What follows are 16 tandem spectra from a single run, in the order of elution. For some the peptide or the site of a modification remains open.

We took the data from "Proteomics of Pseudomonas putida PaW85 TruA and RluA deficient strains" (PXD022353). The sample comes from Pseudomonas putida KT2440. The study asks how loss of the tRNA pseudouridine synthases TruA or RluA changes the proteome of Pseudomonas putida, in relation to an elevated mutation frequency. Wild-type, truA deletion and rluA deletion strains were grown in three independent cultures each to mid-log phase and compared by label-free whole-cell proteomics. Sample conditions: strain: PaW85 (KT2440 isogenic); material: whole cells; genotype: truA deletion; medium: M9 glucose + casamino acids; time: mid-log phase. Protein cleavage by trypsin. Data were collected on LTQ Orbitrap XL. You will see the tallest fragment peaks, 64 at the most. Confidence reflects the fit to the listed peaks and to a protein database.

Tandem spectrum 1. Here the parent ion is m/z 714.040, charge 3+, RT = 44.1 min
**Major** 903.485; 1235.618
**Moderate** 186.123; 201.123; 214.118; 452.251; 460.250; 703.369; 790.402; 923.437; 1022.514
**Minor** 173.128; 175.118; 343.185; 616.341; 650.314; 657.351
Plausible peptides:
1. GAPHLWQITSSGIKN(deam)EFPR selected as M+1, 40%
2. GAPHLWQITSSGIKNEFPR selected as M+2, 20%
The extra dalton could be deamidation or an isotope peak.
Precursor neutral mass: 2139.098 Da (M+1 peak)
Peak identities, assuming the first:
175.118: y1
790.402: b7
903.485: b8
452.251: b8^2
1235.618: b12

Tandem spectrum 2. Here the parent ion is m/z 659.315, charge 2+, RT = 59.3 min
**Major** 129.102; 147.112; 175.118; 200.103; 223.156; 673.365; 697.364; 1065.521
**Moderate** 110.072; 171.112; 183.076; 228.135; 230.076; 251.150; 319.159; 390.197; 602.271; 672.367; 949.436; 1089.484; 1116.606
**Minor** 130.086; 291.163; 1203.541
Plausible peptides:
1. INDNYGHLAGDK selected as M+1, 99%
Organism: Pseudomonas putida
Precursor neutral mass: 1316.615 Da (M+1 peak)
Peak identities:
147.112: y1
319.159: y3
390.197: y4
697.364: y7
1089.484: y10
1203.541: y11
602.271: y11^2
228.135: b2
129.102: y1-H2O
130.086: y1-NH3
110.072: immonium H

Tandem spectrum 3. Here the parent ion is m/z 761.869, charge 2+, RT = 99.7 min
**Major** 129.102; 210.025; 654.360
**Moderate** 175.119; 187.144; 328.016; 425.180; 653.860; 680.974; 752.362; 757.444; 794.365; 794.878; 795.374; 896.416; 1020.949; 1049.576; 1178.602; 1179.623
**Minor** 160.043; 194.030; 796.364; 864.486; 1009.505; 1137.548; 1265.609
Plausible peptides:
1. QQQGALTFAGETDR selected as M+1, 90%
Organism: Pseudomonas putida
Precursor neutral mass: 1521.723 Da (M+1 peak)
Peak identities:
175.119: y1
795.374: y7
896.416: y8
1009.505: y9
1137.548: y11
1265.609: y12
425.180: b4-NH3
752.362: precursor-H2O^2

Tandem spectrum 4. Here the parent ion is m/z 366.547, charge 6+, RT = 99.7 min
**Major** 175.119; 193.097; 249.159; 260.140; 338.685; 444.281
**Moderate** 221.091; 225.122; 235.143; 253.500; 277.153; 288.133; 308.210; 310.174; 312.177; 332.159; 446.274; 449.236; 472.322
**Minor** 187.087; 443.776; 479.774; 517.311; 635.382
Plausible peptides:
1. YIAPGKLPVHASLAVGAVHHR selected as M+1, 85%
Organism: Pseudomonas putida
Precursor neutral mass: 2193.238 Da (M+1 peak)
Peak identities:
175.119: y1
312.177: y2
449.236: y3
225.122: y3^2
310.174: y5^2
338.685: y6^2
277.153: b2
249.159: a2

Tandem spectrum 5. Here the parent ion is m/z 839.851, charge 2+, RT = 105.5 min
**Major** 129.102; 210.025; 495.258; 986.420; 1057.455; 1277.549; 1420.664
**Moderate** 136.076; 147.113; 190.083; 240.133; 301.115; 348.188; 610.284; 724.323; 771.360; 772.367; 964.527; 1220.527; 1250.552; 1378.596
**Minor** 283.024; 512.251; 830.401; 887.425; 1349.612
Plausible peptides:
1. NGETGYAFDNN(deam)GGYAK, 98%
Precursor neutral mass: 1677.687 Da
Peak identities:
147.113: y1
495.258: y5
610.284: y6
724.323: y7
986.420: y9
1057.455: y10
1220.527: y11
1277.549: y12
1378.596: y13
301.115: b3
129.102: y1-H2O
136.076: immonium Y

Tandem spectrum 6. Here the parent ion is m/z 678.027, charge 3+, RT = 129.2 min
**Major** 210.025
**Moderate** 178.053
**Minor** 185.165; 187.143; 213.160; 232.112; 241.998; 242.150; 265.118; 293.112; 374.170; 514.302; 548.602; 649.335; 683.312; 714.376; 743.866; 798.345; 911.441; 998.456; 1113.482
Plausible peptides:
1. EYVIVLQDGTVDGKPVKGN selected as M+1, 60%
Precursor neutral mass: 2031.059 Da (M+1 peak)
Peak identities:
514.302: y5
714.376: y14^2
293.112: b2
649.335: y13-NH3^2
374.170: b3-H2O
265.118: a2

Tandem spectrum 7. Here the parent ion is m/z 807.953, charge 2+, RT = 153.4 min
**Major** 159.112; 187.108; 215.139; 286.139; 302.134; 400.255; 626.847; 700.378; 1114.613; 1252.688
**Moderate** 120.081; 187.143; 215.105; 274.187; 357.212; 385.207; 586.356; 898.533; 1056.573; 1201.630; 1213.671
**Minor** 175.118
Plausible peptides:
1. TLFPVGELEKPEVR selected as M+1, 90%
Organism: Pseudomonas putida
Precursor neutral mass: 1613.891 Da (M+1 peak)
Peak identities:
175.118: y1
274.187: y2
1056.573: y9
1252.688: y11
626.847: y11^2
700.378: y12^2
215.139: b2
1114.613: b10
187.143: a2
286.139: int VGE
120.081: immonium F

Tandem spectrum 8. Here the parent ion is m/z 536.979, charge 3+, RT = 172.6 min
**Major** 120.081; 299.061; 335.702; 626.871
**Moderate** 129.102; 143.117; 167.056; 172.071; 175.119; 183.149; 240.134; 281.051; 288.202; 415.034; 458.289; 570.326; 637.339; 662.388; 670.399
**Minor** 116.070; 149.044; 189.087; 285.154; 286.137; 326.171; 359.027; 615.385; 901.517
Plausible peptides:
1. GNLALQIIDPIERR selected as M+1, 85%
Organism: Pseudomonas putida
Precursor neutral mass: 1607.915 Da (M+1 peak)
Peak identities:
175.119: y1
670.399: y5
335.702: y5^2
570.326: y9^2
626.871: y10^2
662.388: y11^2
172.071: b2
285.154: b3
326.171: int IDP

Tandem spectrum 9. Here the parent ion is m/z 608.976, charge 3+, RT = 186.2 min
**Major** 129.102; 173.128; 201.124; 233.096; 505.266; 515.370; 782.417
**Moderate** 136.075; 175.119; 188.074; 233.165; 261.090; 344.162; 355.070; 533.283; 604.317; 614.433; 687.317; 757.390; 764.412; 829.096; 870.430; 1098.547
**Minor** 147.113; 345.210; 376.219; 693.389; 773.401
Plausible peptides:
1. MEPNRFGDIAAFVSAAK selected as M+1, 90%
Organism: Pseudomonas putida
Precursor neutral mass: 1823.906 Da (M+1 peak)
Peak identities:
147.113: y1
376.219: y4
693.389: y7
782.417: y15^2
261.090: b2
129.102: y1-H2O
201.124: y2-NH3
233.096: a2
687.317: int PNRFGD

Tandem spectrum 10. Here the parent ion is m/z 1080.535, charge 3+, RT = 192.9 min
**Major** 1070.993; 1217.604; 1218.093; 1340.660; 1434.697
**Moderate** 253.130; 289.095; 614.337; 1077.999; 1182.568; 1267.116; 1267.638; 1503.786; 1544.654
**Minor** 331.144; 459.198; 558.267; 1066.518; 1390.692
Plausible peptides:
1. LGC(cam)QVFVADEDLTIEIPKYSLNHAAEAPH selected as M+2, 90%
Organism: Pseudomonas putida
Precursor neutral mass: 3238.583 Da (M+2 peak)
Peak identities:
253.130: y2
1434.697: y13
1217.604: y22^2
1267.116: y23^2
1340.660: y24^2
331.144: b3
459.198: b4
558.267: b5
289.095: int C(cam)Q

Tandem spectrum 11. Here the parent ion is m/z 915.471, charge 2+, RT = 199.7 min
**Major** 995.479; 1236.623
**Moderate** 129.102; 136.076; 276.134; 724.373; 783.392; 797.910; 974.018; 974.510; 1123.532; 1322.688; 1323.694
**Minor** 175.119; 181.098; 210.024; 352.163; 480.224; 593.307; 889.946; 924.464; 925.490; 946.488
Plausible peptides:
1. GFFQILQPDGTVSYTR selected as M+1, 90%
Organism: Pseudomonas putida
Precursor neutral mass: 1828.927 Da (M+1 peak)
Peak identities:
175.119: y1
783.392: y7
995.479: y9
1123.532: y10
1236.623: y11
352.163: b3
480.224: b4
593.307: b5
276.134: int FQ
136.076: immonium Y

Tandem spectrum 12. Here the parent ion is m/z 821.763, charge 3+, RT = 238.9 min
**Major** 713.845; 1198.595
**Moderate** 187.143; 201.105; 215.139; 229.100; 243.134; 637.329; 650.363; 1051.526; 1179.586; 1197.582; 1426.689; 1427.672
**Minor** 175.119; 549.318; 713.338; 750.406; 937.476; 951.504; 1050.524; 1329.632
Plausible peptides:
1. EIVSTQIANDLVNNMGITFVQR selected as M+1, 90%
Organism: Pseudomonas putida
Precursor neutral mass: 2462.267 Da (M+1 peak)
Peak identities:
175.119: y1
549.318: y4
650.363: y5
951.504: y8
1179.586: y10
243.134: b2
215.139: a2

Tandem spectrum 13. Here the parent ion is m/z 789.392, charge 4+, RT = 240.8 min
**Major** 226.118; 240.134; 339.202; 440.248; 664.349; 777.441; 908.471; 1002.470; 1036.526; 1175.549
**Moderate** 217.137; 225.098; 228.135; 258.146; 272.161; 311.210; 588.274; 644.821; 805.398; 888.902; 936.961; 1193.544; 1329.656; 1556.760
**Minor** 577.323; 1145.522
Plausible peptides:
1. SHAGVASC(cam)MFEALAKESINIQMISTSEIK selected as M+2, 90%
Organism: Pseudomonas putida
Precursor neutral mass: 3153.539 Da (M+2 peak)
Peak identities:
577.323: y5
664.349: y6
777.441: y7
908.471: y8
1036.526: y9
225.098: b2
888.902: b17^2
1002.470: b19^2
228.135: int IN
240.134: int KE-H2O
258.146: int KE

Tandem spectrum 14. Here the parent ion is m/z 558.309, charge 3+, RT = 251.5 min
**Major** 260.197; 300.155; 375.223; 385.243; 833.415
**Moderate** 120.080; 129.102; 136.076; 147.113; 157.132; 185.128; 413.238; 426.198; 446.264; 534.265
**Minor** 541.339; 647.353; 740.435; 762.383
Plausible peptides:
1. LTNLLNAVADLSGGWK selected as M+1, 90%
Organism: Pseudomonas putida
Precursor neutral mass: 1671.905 Da (M+1 peak)
Peak identities:
147.113: y1
534.265: y5
647.353: y6
762.383: y7
833.415: y8
740.435: b7
129.102: y1-H2O

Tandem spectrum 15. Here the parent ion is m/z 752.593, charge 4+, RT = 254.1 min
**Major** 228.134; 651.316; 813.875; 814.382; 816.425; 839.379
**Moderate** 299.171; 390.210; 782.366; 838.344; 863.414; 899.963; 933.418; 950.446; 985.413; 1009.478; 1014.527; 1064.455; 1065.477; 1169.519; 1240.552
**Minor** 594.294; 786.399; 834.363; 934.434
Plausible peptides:
1. NIAYGEADVMIAGGAEMAAC(cam)GLGMGGFGASR selected as M+3, 90%
Organism: Pseudomonas putida
Precursor neutral mass: 3006.343 Da (M+3 peak)
Peak identities:
390.210: y4
594.294: y6
651.316: y7
782.366: y8
839.379: y9
1009.478: y11
1169.519: y12
1240.552: y13
228.134: b2
299.171: b3
834.363: b8
933.418: b9
1064.455: b10

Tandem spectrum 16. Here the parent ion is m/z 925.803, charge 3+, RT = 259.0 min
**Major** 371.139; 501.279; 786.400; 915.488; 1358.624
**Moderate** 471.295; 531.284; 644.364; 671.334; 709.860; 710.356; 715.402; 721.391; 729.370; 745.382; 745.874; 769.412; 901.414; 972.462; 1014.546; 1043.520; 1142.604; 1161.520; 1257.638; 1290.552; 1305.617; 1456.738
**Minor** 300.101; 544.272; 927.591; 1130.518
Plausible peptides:
1. VLNC(cam)GVGM(ox)VIC(cam)VAQDQVEAALNELR selected as M+1, 85%
2. VLN(deam)C(cam)GVGM(ox)VIC(cam)VAQDQVEAALNELR, 5%
The extra dalton could be deamidation or an isotope peak.
Organism: Pseudomonas putida
Precursor neutral mass: 2774.387 Da (M+1 peak)
Peak identities, assuming the first:
531.284: y4
644.364: y5
715.402: y6
915.488: y8
1014.546: y9
1142.604: y10
1257.638: y11
1456.738: y13
769.412: y7-NH3